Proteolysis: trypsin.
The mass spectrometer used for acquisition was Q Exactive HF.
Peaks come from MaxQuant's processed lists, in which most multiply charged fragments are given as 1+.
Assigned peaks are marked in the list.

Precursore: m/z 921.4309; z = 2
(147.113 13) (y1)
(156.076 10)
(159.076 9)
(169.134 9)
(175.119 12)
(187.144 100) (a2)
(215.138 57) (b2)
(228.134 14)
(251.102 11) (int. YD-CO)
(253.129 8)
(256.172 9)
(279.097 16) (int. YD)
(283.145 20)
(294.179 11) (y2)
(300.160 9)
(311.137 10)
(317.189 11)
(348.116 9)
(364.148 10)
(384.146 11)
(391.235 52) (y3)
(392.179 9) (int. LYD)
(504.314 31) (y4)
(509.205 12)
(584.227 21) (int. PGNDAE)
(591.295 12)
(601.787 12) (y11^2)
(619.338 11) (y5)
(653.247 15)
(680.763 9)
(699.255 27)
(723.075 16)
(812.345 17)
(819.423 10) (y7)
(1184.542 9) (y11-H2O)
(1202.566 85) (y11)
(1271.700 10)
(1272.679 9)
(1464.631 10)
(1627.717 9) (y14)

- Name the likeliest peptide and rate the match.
  - TLYDFPGNDAEDLPFK (99%)

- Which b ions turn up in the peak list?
  b2.

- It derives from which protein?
  Crk-like protein (CRKL, P46109), residues 130 to 145.